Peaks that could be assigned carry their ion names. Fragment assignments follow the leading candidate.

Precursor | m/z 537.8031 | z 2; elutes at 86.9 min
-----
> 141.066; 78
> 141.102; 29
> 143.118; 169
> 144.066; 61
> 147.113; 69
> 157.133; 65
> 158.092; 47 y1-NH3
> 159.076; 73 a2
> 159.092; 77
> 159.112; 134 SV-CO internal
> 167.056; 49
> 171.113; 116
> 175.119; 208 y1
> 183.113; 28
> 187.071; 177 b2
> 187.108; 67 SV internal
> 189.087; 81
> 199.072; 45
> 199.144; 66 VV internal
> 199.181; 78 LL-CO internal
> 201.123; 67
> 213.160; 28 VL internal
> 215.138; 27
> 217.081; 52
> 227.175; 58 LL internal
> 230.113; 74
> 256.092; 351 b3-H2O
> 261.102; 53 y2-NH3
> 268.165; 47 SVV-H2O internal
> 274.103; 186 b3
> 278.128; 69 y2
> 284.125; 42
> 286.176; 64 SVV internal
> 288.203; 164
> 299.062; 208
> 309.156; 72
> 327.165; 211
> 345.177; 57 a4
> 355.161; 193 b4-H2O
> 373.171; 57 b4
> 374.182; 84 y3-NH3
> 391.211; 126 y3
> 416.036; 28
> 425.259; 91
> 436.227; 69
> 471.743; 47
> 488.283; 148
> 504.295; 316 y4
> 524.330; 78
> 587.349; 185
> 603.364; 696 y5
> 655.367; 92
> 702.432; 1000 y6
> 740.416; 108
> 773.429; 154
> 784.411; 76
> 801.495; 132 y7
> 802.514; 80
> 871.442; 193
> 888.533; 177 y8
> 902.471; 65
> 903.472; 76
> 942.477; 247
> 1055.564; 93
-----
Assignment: ADSVVVLLCR 99%
Mods: none; Calculated monoisotopic mass: 1073.5903 Da; Mass error: +1.2 ppm; Bonds covered: 8 of 9; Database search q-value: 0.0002; Precursor neutral mass: 1073.592 Da; Order not fixed by the main ion series: A1-D2
Another precursor seems to contribute: GLEWVAEIR/2 at m/z 536.79, with b2 171.113, y2 288.203, y4 488.283, y5 587.349, y6 773.429, y7 902.471

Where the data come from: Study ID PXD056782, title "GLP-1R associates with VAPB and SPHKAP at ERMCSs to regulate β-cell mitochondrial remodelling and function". Organism(s): Rattus norvegicus. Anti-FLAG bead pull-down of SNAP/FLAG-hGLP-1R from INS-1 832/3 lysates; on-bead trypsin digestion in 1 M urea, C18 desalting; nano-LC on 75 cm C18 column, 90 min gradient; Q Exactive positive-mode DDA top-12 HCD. Recorded for this sample: material: beta cell line (insulinoma cells); extract: anti-FLAG co-immunoprecipitate, on-bead tryptic digest. The proteins underwent trypsin digestion. The instrument in this experiment was Q Exactive; ions were fragmented by HCD.